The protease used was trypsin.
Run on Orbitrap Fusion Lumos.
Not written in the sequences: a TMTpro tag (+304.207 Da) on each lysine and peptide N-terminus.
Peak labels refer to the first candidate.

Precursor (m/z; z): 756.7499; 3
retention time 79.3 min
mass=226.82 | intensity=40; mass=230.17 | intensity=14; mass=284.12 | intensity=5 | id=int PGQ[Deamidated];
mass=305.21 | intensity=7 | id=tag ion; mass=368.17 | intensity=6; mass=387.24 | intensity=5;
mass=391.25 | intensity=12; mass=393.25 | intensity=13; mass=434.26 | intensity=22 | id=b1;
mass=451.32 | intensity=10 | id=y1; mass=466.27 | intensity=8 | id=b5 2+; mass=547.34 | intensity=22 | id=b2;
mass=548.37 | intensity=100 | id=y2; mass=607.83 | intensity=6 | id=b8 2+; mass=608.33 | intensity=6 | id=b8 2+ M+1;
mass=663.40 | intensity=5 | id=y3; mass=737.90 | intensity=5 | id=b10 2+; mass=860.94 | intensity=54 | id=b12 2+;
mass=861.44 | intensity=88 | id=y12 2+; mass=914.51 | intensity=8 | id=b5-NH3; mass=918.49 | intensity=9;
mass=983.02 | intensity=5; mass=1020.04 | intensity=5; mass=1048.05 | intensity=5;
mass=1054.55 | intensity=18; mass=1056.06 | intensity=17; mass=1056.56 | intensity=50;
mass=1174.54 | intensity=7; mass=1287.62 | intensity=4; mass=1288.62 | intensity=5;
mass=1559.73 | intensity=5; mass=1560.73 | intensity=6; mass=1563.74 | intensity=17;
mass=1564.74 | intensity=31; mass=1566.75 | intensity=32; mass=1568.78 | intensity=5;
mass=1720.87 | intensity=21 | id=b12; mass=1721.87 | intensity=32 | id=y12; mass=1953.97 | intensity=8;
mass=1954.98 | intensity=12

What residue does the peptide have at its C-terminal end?
Residue: lysine (K).

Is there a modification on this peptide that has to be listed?
Yes, it bears deamidation on Q8.

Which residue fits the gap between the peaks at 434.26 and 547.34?
The residue mass of leucine or isoleucine (L/I) is 113.08, which matches the gap of 113.08.

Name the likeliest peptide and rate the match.
EIPMRPGQ[Deamidated]LFMDPK
How sure: 95%
Next best: none found

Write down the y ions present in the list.
y1, y2, y3 and y12.